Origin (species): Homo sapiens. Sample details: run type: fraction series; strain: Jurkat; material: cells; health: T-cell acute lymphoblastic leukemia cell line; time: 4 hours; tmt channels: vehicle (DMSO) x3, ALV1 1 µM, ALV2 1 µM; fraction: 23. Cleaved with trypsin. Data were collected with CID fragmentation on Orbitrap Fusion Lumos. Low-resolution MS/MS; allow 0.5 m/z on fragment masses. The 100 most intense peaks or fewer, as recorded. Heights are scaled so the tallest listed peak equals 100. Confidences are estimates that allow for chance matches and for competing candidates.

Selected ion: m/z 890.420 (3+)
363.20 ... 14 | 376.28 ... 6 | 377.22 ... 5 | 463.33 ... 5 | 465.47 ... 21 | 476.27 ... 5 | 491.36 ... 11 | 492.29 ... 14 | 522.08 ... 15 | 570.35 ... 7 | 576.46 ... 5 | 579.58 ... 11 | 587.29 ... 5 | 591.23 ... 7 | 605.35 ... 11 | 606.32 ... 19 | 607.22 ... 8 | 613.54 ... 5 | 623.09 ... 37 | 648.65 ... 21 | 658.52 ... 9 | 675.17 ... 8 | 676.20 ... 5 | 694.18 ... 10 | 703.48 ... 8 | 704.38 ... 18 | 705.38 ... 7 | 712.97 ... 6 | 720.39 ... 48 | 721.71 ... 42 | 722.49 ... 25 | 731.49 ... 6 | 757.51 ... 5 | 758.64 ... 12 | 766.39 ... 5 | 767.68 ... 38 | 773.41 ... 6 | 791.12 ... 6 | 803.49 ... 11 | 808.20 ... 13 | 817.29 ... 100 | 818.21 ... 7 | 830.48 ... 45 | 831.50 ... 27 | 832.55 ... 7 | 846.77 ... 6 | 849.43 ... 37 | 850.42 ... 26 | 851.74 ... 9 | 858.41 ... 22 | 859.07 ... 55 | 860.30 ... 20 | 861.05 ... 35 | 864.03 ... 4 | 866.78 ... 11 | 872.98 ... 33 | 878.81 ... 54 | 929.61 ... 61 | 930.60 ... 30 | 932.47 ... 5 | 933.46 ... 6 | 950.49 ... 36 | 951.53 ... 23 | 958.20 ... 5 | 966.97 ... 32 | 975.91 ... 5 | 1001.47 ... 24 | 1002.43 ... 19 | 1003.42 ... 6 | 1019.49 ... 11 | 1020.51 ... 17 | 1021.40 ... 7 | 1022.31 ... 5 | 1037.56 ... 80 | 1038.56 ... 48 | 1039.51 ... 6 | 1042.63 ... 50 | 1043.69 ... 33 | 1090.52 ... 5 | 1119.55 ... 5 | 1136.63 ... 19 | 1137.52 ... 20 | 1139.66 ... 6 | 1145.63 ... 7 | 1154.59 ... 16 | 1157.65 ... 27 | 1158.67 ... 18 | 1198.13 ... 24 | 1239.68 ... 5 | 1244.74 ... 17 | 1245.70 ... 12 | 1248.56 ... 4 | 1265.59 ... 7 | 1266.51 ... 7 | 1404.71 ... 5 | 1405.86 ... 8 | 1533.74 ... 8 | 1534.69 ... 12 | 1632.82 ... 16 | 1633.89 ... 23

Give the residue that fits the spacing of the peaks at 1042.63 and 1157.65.
Here the gap is 115.02, a match for aspartate (D) with its residue mass of 115.03.

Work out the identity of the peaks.
363.20 -> y3; 465.47 -> b7++; 491.36 -> y4; 522.08 -> b8++; 579.58 -> b9++; 587.29 -> b3; 606.32 -> y5; 607.22 -> y5 M+1; 623.09 -> b10++; 694.18 -> b11-H2O++; 704.38 -> y12-H2O++; 720.39 -> y6; 731.49 -> b5; 758.64 -> b12-H2O++; 767.68 -> b12++; 808.20 -> b13-H2O++; 817.29 -> b13++; 830.48 -> b6; 831.50 -> b6 M+1; 849.43 -> y7; 850.42 -> y7 M+1; 851.74 -> b14-H2O++; 929.61 -> b7; 930.60 -> b7 M+1; 932.47 -> y8-H2O; 933.46 -> y8-NH3; 950.49 -> y8; 951.53 -> y8 M+1; 1019.49 -> y9-H2O; 1020.51 -> y9-NH3; 1021.40 -> y9-NH3 M+1; 1037.56 -> y9; 1038.56 -> y9 M+1; 1042.63 -> b8; 1043.69 -> b8 M+1; 1119.55 -> y10-NH3; 1136.63 -> y10; 1139.66 -> b9-H2O; 1157.65 -> b9; 1158.67 -> b9 M+1; 1244.74 -> b10; 1245.70 -> b10 M+1; 1265.59 -> y11; 1404.71 -> b11; 1533.74 -> b12; 1632.82 -> b13

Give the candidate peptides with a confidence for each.
[TMT6plex]-IEDGSVVLDSC[Carbamidomethyl]EVSTENDQSTR
Conf.: confident, 99%

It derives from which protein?
Kinesin-like protein KIF20B (KIF20B, Q96Q89), residues 1596 to 1617.

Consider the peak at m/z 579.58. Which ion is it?
The annotation at m/z 579.58 is b9++, which stands for the first 9 residues (IEDGSVVLD), charge 2+.

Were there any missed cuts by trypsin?
There are none.

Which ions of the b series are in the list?
b3, b5, b6, b7, b8, b9, b10, b11, b12 and b13.